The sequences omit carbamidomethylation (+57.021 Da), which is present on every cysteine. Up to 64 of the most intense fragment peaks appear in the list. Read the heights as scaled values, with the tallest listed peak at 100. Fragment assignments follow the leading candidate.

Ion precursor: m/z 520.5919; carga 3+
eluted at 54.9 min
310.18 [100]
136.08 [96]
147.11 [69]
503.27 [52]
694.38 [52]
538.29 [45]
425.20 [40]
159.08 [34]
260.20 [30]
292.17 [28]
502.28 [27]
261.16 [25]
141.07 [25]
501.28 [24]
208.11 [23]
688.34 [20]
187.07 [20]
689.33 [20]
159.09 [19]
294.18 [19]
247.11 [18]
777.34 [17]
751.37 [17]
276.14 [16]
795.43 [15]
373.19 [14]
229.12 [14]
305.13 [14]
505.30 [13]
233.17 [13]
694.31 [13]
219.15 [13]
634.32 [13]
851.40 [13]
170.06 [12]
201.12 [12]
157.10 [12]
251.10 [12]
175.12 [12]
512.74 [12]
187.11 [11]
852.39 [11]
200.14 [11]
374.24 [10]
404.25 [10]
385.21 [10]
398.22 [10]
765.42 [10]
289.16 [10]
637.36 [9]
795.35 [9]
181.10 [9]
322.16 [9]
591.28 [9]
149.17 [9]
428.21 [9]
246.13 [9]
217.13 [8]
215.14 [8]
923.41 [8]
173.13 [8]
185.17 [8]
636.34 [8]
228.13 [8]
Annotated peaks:
y1 +K	147.11
y2 +Y	310.18
y3 +D	425.20
y4 +I	538.29
y5 +V	637.36
y6 +G	694.38
y7 +A	765.42
b2 +GE	187.07
b6	694.31
b7 +T	795.35
b9 +AG	923.41
y2-H2O	292.17
b7-H2O	777.34
a2	159.08
int GV	157.10
int ID-CO	201.12
int AGV	228.13
int ID	229.12
int GVID	385.21
immonium Y	136.08
Likeliest peptide: GEYKTDTAGVIDYK
Reliability: 50%
Runners-up: GEYKTDTAGVLDYK, 50%
The I/L forms fit the peaks equally well.
Precursor neutral mass: 1558.754 Da

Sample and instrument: The sample analysed here came from Fusobacterium nucleatum subsp. nucleatum ATCC 23726. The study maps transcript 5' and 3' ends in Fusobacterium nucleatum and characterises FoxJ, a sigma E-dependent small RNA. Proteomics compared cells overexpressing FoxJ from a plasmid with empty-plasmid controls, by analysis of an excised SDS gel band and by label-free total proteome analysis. Sample conditions: strain: ATCC 23726; material: cells; genome: NZ_CP028109.1. Protein cleavage by trypsin. Setup: Orbitrap Fusion, HCD.